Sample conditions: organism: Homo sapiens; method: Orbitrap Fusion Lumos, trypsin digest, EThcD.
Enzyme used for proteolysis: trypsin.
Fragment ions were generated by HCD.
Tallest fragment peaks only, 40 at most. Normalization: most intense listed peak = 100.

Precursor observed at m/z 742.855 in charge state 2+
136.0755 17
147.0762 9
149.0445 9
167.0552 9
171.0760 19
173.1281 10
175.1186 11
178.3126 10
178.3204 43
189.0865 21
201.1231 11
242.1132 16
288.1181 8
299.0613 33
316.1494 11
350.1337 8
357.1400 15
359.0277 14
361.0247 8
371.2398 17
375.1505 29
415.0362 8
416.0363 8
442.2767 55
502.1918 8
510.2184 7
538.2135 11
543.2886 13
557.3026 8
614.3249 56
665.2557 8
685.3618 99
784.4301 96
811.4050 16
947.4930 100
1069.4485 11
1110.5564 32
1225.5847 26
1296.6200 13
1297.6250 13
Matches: {"STADYYVAGDAPVR": "99%"}
Chemical formula: C65H97N17O23 | Calculated monoisotopic mass: 1483.6943 Da | Intensity explained: 74% | Cleavages seen: 11 of 13 | Order not shown by the fragments: S1-T2, P12-V13
Fragment assignments: y1 +R (175.1186), y3 +PV (371.2398), y4 +A (442.2767), y5 +D (557.3026), y6 +G (614.3249), y7 +A (685.3618), y8 +V (784.4301), y9 +Y (947.4930), y10 +Y (1110.5564), y11 +D (1225.5847), y12 +A (1296.6200), b2 +ST (189.0865), b4 +AD (375.1505), b5 +Y (538.2135), b2-H2O (171.0760), b3-H2O (242.1132), b4-H2O (357.1400), a5 (510.2184), internal-TAD (288.1181), internal-ADY (350.1337), imm Y (136.0755), y12 M+1 (1297.6250)